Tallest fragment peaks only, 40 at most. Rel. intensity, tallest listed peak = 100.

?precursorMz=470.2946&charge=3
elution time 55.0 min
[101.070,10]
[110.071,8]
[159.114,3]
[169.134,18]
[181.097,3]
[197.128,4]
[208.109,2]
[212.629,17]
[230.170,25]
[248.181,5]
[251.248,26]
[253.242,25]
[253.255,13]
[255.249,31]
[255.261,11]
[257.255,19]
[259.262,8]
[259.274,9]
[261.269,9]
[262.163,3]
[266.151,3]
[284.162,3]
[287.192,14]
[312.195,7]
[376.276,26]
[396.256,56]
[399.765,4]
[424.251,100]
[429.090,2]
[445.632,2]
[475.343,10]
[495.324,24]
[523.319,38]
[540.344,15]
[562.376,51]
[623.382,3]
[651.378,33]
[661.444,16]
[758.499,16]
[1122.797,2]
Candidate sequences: {"(+229.16)-GHVQPVSVK(+229.16)": "almost certain"}
Intensity explained: 71%
Backbone bonds with an ion: 8 of 8
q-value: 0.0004
Precursor neutral mass: 1407.862 Da
Residues whose order the peaks leave open: none
Identified fragments: 424.251 (b(2)) | 396.256 (a(2)) | 562.376 (y(3)) | 523.319 (b(3)) | 651.378 (b(4)) | 376.276 (y(1)) | 230.170 (intact tag) | 495.324 (a(3)) | 169.134 (internal PV-CO) | 212.629 (b(2)++) | 758.499 (y(5)) | 661.444 (y(4)) | 287.192 (b(1)) | 101.070 (Q immonium) | 475.343 (y(2)) | 110.071 (H immonium) | 197.128 (internal PV) | 623.382 (a(4)) | 262.163 (b(3)++) | 266.151 (internal PVS-H2O) | 284.162 (internal PVS)

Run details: In terms of species, the sample is from Cyprinodon variegatus. Conditions of this sample: run type: fraction series; material: liver; sex: male; TMT mix: 5 ethinyl estradiol 100 ng/L pools and 5 solvent control (DMSO) pools; time: 7 days exposure. The peptides result from digestion with trypsin. Mass spectrometer: LTQ Orbitrap Elite.